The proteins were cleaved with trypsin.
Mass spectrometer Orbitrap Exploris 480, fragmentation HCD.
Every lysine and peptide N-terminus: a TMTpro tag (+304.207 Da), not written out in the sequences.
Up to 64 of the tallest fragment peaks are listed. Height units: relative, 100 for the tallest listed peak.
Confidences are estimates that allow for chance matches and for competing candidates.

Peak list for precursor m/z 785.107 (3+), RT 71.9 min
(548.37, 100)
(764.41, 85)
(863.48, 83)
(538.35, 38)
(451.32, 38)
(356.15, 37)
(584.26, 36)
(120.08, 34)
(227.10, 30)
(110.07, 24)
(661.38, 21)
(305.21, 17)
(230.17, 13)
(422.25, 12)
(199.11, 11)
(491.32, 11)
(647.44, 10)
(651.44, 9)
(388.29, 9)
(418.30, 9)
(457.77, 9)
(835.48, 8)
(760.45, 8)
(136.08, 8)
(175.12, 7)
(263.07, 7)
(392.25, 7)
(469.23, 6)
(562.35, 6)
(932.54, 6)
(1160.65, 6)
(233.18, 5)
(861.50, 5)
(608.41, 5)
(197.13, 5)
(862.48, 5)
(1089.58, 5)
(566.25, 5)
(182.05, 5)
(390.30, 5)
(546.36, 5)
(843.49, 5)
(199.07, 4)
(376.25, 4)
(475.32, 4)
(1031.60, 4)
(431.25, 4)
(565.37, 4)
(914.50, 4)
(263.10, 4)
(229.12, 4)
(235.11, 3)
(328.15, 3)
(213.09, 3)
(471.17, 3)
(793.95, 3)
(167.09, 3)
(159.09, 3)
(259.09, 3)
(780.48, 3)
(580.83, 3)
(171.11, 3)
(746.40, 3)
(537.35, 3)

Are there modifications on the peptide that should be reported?
No, nothing to report.

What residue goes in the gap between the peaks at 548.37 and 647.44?
Observed difference: 99.07. Matching residue: valine (V). Residue mass: 99.07.

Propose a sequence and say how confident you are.
SVASDVPEELDFLVPK, probability 99%

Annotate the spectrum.
120.08: Imm-F
171.11: int(VA)
197.13: int(VP)
199.11: int(PE-CO)
227.10: int(PE)
229.12: int(LD)
235.11: int(DF-CO)
259.09: int(EE)
263.10: int(DF)
305.21: intact tag
356.15: int(PEE)
392.25: b1+
451.32: y1+
469.23: int(PEEL)
491.32: b2+
548.37: y2+
562.35: b3+
584.26: int(PEELD)
647.44: y3+
746.40: b5-H2O+
764.41: b5+
835.48: a6+
863.48: b6+
1089.58: b8+

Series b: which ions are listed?
b1, b2, b3, b5, b6 and b8.

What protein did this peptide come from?
Zinc finger protein 638 (ZNF638, Q14966), residues 1910 to 1925.